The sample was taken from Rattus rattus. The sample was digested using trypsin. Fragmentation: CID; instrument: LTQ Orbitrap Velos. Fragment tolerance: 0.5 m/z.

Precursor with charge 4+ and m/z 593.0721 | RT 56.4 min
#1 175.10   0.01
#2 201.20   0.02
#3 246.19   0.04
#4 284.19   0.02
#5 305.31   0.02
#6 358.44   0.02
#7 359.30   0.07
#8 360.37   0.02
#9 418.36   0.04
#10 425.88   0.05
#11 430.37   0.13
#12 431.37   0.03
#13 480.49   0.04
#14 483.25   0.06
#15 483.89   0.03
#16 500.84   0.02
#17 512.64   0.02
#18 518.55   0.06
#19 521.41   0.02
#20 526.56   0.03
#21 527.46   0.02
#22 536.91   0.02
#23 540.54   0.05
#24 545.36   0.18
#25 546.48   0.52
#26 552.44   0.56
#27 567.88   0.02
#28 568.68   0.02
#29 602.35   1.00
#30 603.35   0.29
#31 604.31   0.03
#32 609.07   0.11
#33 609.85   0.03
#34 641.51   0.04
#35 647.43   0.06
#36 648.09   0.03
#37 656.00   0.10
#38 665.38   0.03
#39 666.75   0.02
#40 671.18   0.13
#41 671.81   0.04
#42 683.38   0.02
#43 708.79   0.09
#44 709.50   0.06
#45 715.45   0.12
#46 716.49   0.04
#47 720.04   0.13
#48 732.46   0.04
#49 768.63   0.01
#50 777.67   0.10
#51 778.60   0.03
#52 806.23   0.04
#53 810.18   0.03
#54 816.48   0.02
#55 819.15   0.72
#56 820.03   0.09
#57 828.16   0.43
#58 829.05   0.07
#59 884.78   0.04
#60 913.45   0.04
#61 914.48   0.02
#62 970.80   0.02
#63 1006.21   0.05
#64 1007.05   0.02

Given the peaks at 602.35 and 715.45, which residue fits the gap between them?
For a gap of 113.10, the match is leucine or isoleucine (L/I), with residue mass 113.08.

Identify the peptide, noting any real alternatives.
[iTRAQ8plex]-LK[iTRAQ8plex]DSEEQDTLGDALAR (prob. 99%)

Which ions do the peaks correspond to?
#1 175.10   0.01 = unknown
#2 201.20   0.02 = unknown
#3 246.19   0.04 = y2+
#4 284.19   0.02 = unknown
#5 305.31   0.02 = unknown
#6 358.44   0.02 = y7++
#7 359.30   0.07 = y3+
#8 360.37   0.02 = y3+ iso1
#9 418.36   0.04 = b1+
#10 425.88   0.05 = b2++
#11 430.37   0.13 = y4+
#12 431.37   0.03 = y4+ iso1
#13 480.49   0.04 = unknown
#14 483.25   0.06 = unknown
#15 483.89   0.03 = unknown
#16 500.84   0.02 = unknown
#17 512.64   0.02 = unknown
#18 518.55   0.06 = unknown
#19 521.41   0.02 = unknown
#20 526.56   0.03 = unknown
#21 527.46   0.02 = unknown
#22 536.91   0.02 = unknown
#23 540.54   0.05 = unknown
#24 545.36   0.18 = y5+
#25 546.48   0.52 = unknown
#26 552.44   0.56 = unknown
#27 567.88   0.02 = unknown
#28 568.68   0.02 = unknown
#29 602.35   1.00 = y6+
#30 603.35   0.29 = y6+ iso1
#31 604.31   0.03 = unknown
#32 609.07   0.11 = unknown
#33 609.85   0.03 = unknown
#34 641.51   0.04 = unknown
#35 647.43   0.06 = unknown
#36 648.09   0.03 = unknown
#37 656.00   0.10 = b6++
#38 665.38   0.03 = unknown
#39 666.75   0.02 = unknown
#40 671.18   0.13 = unknown
#41 671.81   0.04 = unknown
#42 683.38   0.02 = unknown
#43 708.79   0.09 = unknown
#44 709.50   0.06 = unknown
#45 715.45   0.12 = y7+
#46 716.49   0.04 = y7+ iso1
#47 720.04   0.13 = b7++
#48 732.46   0.04 = unknown
#49 768.63   0.01 = unknown
#50 777.67   0.10 = b8++
#51 778.60   0.03 = unknown
#52 806.23   0.04 = unknown
#53 810.18   0.03 = unknown
#54 816.48   0.02 = y8+
#55 819.15   0.72 = b9-H2O++
#56 820.03   0.09 = unknown
#57 828.16   0.43 = b9++
#58 829.05   0.07 = unknown
#59 884.78   0.04 = b10++
#60 913.45   0.04 = unknown
#61 914.48   0.02 = unknown
#62 970.80   0.02 = b12++
#63 1006.21   0.05 = b13++
#64 1007.05   0.02 = unknown

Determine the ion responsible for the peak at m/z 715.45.
mz=715.45; ion=y7+; description=the last 7 residues (LGDALAR), charge 1+